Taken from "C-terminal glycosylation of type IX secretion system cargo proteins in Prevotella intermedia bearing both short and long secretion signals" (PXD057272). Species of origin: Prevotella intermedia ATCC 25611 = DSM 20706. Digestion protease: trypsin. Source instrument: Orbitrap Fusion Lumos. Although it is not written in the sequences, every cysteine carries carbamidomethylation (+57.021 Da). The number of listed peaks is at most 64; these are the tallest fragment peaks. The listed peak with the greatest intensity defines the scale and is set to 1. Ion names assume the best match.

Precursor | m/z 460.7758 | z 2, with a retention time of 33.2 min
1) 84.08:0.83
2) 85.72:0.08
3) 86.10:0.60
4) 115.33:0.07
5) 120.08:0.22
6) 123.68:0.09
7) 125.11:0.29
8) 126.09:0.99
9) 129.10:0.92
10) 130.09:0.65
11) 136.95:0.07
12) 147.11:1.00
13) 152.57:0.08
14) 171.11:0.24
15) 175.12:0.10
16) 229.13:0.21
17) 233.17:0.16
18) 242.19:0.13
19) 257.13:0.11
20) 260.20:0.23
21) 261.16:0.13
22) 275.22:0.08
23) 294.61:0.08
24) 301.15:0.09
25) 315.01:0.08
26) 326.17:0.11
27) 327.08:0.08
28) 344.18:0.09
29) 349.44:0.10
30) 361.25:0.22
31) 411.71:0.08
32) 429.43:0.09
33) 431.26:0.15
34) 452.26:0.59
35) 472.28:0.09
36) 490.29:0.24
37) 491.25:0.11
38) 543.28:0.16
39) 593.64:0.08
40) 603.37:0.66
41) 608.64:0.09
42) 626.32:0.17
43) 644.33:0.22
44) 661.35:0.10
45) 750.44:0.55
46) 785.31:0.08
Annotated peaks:
  84.08 imm K-NH3
  86.10 imm L/I
  120.08 imm F
  129.10 y1-H2O
  130.09 y1-NH3
  147.11 y1
  171.11 b1
  233.17 FI-CO internal
  242.19 y2-H2O
  260.20 y2
  261.16 FI internal
  301.15 b2-NH3
  326.17 IET-H2O internal
  344.18 IET internal
  361.25 y3
  431.26 b3
  452.26 precursor-NH3²⁺
  472.28 y4-H2O
  490.29 y4
  491.25 FIET internal
  543.28 b4-NH3
  603.37 y5
  644.33 b5-NH3
  661.35 b5
  750.44 y6
Peptide: [+42.0106]-KFIETLK (confidence 70%); or [+42.0106]-KFLETLK (confidence 20%)
Mass alone cannot separate the I and L versions.
Measured neutral mass: 919.537 Da